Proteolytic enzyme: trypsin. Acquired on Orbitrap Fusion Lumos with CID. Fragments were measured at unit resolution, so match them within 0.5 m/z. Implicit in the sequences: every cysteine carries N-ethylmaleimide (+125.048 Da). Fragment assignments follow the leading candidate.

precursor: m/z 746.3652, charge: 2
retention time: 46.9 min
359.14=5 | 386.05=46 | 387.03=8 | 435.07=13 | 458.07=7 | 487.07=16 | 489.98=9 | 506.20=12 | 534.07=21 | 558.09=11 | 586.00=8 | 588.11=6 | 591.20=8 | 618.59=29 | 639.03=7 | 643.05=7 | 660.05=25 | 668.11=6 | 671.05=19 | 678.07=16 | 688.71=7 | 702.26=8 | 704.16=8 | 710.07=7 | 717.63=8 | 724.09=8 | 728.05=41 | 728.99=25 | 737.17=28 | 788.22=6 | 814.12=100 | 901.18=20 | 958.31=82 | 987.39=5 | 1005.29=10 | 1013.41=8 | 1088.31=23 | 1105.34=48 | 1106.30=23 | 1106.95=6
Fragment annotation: y4 (386.05) | y5 +T (487.07) | y6 +T (588.11) | y8 +PE (814.12) | y9 +S (901.18) | y10 +G (958.31) | y11 +F (1105.34) | y12 2+ +M (618.59) | y13 2+ +V (668.11) | b4 (387.03) | b5 +F (534.07) | b6 +G (591.20) | b7 +S (678.07) | b10 +PET (1005.29) | b7-H2O (660.05) | b10-H2O (987.39) | a5 (506.20) | b11-H2O or y11-NH3 (1088.31) | parent-H2O 2+ (737.17)
Best candidate: VGVMFGSPETTPGGR [firm, 99%]
Mods: none
Chemical formula: C64H102N18O21S
Theoretical neutral mass: 1490.7188 Da
Backbone bonds with an ion: 9 of 14
Observed mass: 1490.716 Da